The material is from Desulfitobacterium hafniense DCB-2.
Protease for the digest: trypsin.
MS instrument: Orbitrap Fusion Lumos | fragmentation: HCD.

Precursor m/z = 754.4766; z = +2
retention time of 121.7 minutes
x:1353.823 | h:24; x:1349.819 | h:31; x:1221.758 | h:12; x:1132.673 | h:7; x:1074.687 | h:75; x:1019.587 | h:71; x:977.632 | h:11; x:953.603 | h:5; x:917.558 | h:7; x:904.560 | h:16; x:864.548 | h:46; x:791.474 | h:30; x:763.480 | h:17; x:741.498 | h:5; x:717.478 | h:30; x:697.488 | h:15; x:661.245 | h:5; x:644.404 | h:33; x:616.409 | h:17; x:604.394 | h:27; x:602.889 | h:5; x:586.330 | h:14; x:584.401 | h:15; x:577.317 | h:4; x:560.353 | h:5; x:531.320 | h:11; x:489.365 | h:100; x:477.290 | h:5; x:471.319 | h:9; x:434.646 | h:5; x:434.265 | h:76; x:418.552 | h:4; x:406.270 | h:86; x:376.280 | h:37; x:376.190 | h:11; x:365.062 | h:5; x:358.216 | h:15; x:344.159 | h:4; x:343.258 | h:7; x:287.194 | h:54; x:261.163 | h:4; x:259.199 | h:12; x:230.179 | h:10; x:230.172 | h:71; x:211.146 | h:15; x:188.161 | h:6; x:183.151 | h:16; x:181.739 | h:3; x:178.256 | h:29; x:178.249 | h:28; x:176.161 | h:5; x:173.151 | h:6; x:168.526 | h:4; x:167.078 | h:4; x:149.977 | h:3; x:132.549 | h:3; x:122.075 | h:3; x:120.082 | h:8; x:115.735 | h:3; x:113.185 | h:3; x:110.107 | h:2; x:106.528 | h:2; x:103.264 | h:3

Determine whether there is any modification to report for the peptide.
Affirmative: a TMT 6/10/11-plex tag on the N-terminus and a TMT 6/10/11-plex tag on K9.

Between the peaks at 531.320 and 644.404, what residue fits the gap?
Between the peaks lies a gap of 113.084, matching leucine or isoleucine (L/I), for which the residue mass is 113.084.

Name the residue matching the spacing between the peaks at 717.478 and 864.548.
The distance between the peaks is 147.070, which fits the residue mass of phenylalanine (F), 147.068.

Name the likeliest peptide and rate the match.
(tmt)-GFPIFLDLK(tmt) (confidence 0.99)

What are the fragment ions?
| m/z | ion |
|---|---|
| 120.082 | imm. F |
| 183.151 | int. PI-CO |
| 211.146 | int. PI |
| 230.172 | whole tag |
| 259.199 | a1 |
| 261.163 | int. IF |
| 287.194 | b1 |
| 358.216 | int. FPI |
| 376.190 | int. FLD |
| 376.280 | y1 |
| 406.270 | a2 |
| 434.265 | b2 |
| 489.365 | y2 |
| 531.320 | b3 |
| 586.330 | int. PIFLD |
| 604.394 | y3 |
| 616.409 | a4 |
| 644.404 | b4 |
| 717.478 | y4 |
| 763.480 | a5 |
| 791.474 | b5 |
| 864.548 | y5 |
| 904.560 | b6 |
| 977.632 | y6 |
| 1019.587 | b7 |
| 1074.687 | y7 |
| 1132.673 | b8 |
| 1221.758 | y8 |

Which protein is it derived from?
Orotidine 5'-phosphate decarboxylase (pyrF, B8FT07), residues 62 to 70.

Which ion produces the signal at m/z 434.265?
That peak, m/z 434.265, is b2: the first 2 residues (GF), charge 1+.

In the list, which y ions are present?
y1, y2, y3, y4, y5, y6, y7 and y8.

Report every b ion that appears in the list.
b1, b2, b3, b4, b5, b6, b7 and b8.